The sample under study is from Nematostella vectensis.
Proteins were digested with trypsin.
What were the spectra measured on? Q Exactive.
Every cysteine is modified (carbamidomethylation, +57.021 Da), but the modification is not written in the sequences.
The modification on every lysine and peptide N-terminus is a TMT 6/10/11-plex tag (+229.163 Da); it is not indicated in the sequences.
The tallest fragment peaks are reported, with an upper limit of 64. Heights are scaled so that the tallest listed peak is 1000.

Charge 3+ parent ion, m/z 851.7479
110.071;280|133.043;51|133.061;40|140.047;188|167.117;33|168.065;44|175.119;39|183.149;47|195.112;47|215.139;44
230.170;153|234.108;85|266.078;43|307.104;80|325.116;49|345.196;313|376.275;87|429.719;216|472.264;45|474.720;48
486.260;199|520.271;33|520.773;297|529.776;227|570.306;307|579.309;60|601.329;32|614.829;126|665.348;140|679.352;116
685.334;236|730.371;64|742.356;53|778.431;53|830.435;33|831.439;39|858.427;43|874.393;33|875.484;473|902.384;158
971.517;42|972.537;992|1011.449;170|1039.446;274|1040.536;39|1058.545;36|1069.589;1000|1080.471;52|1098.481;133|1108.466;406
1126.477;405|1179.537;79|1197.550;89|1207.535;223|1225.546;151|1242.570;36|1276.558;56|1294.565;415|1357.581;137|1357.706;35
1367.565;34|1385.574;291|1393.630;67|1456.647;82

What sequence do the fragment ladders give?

A neutral mass of 2552.222 Da follows from the precursor at m/z 851.7479 with charge 3+.

y ions: C-terminus first, starting mass water plus a proton (19.018):
y1 376.275: +357.257 = K(+229.16)
y3 665.348: +289.073 = a gap that may be C(+57.02) + E (this step gives no order)
y4 778.431: +113.083 = L/I
y5 875.484: +97.053 = P
y6 972.537: +97.053 = P
y7 1069.589: +97.052 = P
Between the last y ion and the whole peptide (MH+): 1483.64 = a stretch of undetermined residues

b series (read from the N-terminus; start 1.007, a proton):
b1 345.196: +344.189 = D with the terminal +229.16
b3 570.306: +225.110 = a gap that may be P + Q (this step gives no order)
b4 685.334: +115.028 = tentatively D
b5 742.356: +57.022 = G
b6 902.384: +160.028 = C(+57.02)
b7 1039.446: +137.062 = H
b8 1126.477: +87.031 = S
b9 1225.546: +99.069 = V
b10 1385.574: +160.028 = C(+57.02)

Joining the ladders at b 1385.574 and y 1069.589: 99.07 = V

These singly charged ions give only part of the sequence: D{225.110}{115.028}GCHSVCVPPPL{289.073}K. L stands for leucine or isoleucine, which have the same mass.

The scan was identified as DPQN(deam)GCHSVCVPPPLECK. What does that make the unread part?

- PQ: calculated 225.111, observed 225.110
- N(deam): calculated 115.027, observed 115.028
- EC(cam): calculated 289.073, observed 289.073
The peptide's calculated mass is 2552.223 Da.

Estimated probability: 99%
Marked peaks: 110.071 is imm H, 133.043 is imm C(cam), 167.117 is internal PP-CO, 195.112 is internal PP, 230.170 is cleaved tag, 345.196 is b1, 376.275 is y1, 570.306 is b3, 665.348 is y3, 685.334 is b4, 742.356 is b5, 778.431 is y4, 874.393 is a6, 875.484 is y5, 902.384 is b6, 972.537 is y6, 1011.449 is a7, 1039.446 is b7, 1069.589 is y7, 1080.471 is b17-H2O²⁺, 1098.481 is a8, 1108.466 is b8-H2O, 1126.477 is b8, 1197.550 is a9, 1207.535 is b9-H2O, 1225.546 is b9, 1357.581 is a10, 1367.565 is b10-H2O, 1385.574 is b10